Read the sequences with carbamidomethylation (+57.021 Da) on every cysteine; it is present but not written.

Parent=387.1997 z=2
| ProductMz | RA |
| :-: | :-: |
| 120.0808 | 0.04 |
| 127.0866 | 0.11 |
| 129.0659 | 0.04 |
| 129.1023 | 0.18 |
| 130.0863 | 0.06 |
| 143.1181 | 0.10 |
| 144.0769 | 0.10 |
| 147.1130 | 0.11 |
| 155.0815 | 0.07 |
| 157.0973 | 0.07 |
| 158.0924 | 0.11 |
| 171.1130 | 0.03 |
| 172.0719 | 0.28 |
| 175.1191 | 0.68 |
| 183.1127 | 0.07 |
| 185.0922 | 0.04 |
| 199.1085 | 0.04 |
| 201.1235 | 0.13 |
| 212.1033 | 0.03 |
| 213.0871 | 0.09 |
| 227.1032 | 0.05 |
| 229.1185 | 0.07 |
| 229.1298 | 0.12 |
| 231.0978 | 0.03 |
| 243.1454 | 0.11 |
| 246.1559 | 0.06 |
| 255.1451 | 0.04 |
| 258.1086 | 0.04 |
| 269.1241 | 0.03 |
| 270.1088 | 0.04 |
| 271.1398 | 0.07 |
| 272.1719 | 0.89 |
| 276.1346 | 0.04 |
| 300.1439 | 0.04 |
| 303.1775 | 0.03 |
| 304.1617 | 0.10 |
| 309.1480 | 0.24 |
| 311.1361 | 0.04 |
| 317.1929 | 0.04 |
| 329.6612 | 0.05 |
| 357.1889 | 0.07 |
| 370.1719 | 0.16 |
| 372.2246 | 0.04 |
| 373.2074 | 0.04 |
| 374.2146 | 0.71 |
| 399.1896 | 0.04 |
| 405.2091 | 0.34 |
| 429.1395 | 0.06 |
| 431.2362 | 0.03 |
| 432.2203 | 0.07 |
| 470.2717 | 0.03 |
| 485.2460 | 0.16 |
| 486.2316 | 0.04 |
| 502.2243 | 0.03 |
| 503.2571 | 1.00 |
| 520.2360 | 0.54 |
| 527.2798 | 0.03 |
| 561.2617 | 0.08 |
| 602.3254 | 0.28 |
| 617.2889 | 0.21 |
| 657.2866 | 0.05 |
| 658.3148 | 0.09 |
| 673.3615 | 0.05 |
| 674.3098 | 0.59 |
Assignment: (+43.01)-GAVEGAAR
Assignment confidence: high
Chemical formula: C30H52N12O12
Theoretical neutral mass: 772.3828 Da
Matched intensity: 46%
Bonds covered: 7 of 7
Species: Homo sapiens
Precursor neutral mass: 772.385 Da
Annotated peaks: 129.0659: internal-GA, 143.1181: internal-AV-CO, 144.0769: a(2), 158.0924: y(1)-NH3, 171.1130: internal-AV, 172.0719: b(2), 175.1191: y(1), 201.1235: internal-VE-CO, 229.1185: internal-VE, 229.1298: y(2)-NH3, 243.1454: a(3), 246.1559: y(2), 258.1086: internal-EGA, 271.1398: b(3), 317.1929: y(3), 357.1889: y(4)-NH3, 374.2146: y(4), 485.2460: y(5)-H2O, 486.2316: y(5)-NH3, 503.2571: y(5), 602.3254: y(6), 673.3615: y(7)

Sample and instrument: Sample: Homo sapiens. Conditions of this sample: clinical group: histologically normal; time: fetal; material: brain; extract: basic reversed-phase peptide fractionation; method: basic reversed-phase fractionation, LTQ Orbitrap Elite; fraction: 17. The peptides result from digestion with trypsin. Ions fragmented via HCD.